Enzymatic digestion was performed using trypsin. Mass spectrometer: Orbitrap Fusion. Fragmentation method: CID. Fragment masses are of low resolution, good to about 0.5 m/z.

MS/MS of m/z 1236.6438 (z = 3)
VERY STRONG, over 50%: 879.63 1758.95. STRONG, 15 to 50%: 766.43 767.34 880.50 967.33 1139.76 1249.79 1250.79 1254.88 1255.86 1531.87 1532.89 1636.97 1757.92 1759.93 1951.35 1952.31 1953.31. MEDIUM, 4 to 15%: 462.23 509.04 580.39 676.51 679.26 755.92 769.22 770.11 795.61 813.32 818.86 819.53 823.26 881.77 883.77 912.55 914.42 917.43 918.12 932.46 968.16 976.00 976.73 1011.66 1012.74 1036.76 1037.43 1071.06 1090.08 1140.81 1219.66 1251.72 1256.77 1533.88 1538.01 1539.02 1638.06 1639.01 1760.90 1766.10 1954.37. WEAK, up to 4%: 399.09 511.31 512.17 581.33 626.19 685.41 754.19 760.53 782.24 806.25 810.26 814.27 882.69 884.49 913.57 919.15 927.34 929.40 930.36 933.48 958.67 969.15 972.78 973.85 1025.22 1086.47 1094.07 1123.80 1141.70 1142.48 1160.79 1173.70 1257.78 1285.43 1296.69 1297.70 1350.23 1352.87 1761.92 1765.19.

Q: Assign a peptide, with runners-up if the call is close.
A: [+229.1629]-LTIQQVVQDPWVQSVPEPGQPGYEELVAESR (99%)

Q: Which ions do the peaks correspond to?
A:
| m/z | ion |
|---|---|
| 462.23 | y4 |
| 932.46 | y8 |
| 1249.79 | y11 |
| 1531.87 | y14 |
| 766.43 | y14^2 |
| 1757.92 | y16 |
| 879.63 | y16^2 |
| 972.78 | y18^2 |
| 1036.76 | y19^2 |
| 1285.43 | y23^2 |
| 685.41 | b4 |
| 912.55 | b6 |
| 1011.66 | b7 |
| 1139.76 | b8 |
| 1254.88 | b9 |
| 1538.01 | b11 |
| 1636.97 | b12 |
| 1765.19 | b13 |
| 1951.35 | b15 |
| 795.61 | b5-18 |
| 967.33 | b15-18^2 |
| 913.57 | b6 M+1 |
| 933.48 | y8 M+1 |
| 1012.74 | b7 M+1 |
| 1140.81 | b8 M+1 |
| 1250.79 | y11 M+1 |
| 1255.86 | b9 M+1 |
| 1532.89 | y14 M+1 |
| 1638.06 | b12 M+1 |
| 1952.31 | b15 M+1 |

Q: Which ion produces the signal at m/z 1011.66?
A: Peak at m/z 1011.66, assigned b7: the first 7 residues (LTIQQVV), charge 1+.

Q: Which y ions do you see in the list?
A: y4, y8, y11, y14, y16, y18, y19 and y23.

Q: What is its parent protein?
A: CAMK protein kinase (PAPYR_6893, A0ABQ8UIU9), residues 1559 to 1589.

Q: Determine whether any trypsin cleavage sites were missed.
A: No site was missed.